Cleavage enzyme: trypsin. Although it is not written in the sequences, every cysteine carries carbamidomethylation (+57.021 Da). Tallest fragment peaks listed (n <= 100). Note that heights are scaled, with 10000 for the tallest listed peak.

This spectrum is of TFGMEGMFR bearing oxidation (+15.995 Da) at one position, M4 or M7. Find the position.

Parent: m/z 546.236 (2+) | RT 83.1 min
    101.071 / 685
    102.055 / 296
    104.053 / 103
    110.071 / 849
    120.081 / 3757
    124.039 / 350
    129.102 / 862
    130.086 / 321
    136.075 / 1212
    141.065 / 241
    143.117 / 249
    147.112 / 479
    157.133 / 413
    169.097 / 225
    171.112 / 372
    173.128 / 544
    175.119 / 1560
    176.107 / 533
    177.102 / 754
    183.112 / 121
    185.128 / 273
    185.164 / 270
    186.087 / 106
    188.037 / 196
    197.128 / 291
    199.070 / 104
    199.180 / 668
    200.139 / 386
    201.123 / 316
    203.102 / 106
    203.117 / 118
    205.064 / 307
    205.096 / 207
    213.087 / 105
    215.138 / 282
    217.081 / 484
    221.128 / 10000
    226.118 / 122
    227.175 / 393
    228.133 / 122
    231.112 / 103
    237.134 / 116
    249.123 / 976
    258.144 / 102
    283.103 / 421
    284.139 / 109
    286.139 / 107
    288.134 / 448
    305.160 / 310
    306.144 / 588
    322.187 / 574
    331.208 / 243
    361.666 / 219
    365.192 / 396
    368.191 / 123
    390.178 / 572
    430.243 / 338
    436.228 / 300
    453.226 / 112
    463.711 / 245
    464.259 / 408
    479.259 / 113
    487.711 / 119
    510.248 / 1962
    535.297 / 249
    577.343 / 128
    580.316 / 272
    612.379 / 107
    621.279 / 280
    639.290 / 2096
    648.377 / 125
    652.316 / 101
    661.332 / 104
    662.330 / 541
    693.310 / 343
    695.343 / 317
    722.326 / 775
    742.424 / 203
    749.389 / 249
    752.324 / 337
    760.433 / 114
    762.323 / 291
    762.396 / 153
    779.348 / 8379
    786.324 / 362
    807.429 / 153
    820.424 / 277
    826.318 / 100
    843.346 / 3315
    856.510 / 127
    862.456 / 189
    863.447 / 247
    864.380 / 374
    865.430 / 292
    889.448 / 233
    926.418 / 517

Checked against y3 at 453.226, y4 at 510.248 and y5 at 639.290: M4 fits, no fit for M7. The site turns out to be M4: TFGM(ox)EGMFR.

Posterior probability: 0.99
Labelled peaks:
immonium E 102.06
immonium M 104.05
immonium F 120.08
y1 175.12
int. FG-28 177.10
int. GM(ox) 205.06
int. FG 205.10
a2 221.13
b2-18 231.11
b2 249.12
b3-18 288.13
y2-17 305.16
b3 306.14
y2 322.19
y3 453.23
y4 510.25
y5-18 621.28
y5 639.29
y6-64 722.33
y7-64 779.35
y6 786.32
y7-17 826.32
y7 843.35
y8-64 926.42